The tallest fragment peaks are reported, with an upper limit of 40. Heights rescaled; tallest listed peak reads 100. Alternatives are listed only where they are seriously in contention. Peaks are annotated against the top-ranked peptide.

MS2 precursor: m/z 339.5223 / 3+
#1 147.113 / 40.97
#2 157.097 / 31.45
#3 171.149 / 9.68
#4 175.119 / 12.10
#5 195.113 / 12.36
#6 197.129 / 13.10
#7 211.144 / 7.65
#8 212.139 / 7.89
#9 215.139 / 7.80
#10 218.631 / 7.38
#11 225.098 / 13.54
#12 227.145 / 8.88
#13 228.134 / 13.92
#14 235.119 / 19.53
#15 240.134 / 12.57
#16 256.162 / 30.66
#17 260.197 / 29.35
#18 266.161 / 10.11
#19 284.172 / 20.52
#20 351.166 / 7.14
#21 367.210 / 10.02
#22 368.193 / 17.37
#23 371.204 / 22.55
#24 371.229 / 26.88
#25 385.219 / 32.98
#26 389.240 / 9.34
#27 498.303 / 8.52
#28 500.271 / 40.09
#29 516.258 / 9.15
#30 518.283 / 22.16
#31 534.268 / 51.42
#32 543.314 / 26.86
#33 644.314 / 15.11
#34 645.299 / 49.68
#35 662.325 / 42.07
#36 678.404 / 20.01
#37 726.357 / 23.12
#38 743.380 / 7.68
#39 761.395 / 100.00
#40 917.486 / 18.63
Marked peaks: 147.113 -> y1 +K | 284.172 -> y2 +H | 371.204 -> y3 +S | 534.268 -> y4 +Y | 662.325 -> y5 +Q | 761.395 -> y6 +V | 917.486 -> y8 +GV | 157.097 -> b2 +VG | 266.161 -> y2-H2O | 516.258 -> y4-H2O | 644.314 -> y5-H2O | 645.299 -> y5-NH3 | 743.380 -> y6-H2O | 225.098 -> int. SH | 228.134 -> int. VQ
Assignment: VGVVQYSHK
Confidence in the match: firm
Modified residues: none
Formula: C46H73N13O13
Precursor error: -0.0 ppm
Cleavages seen: 8 of 8
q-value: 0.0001
Protein match: Collagen alpha-5(VI) chain (Col6a5, A6H584)
Protein's organism: Mus musculus
Measured neutral mass: 1015.545 Da

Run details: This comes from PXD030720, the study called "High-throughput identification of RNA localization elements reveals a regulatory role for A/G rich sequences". Sample species: Mus musculus. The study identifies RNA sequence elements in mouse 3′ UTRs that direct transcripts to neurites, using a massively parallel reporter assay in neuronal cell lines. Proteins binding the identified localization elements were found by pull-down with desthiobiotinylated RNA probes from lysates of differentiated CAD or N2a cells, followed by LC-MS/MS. Recorded for this sample: material: RNA pull-down eluate from differentiated neuronal cell lysate; extract: desthiobiotinylated RNA affinity purification. Digested with trypsin. These spectra were measured on Q Exactive HF. Multiply charged fragments may be listed at their singly charged m/z, since the data were charge-deconvoluted.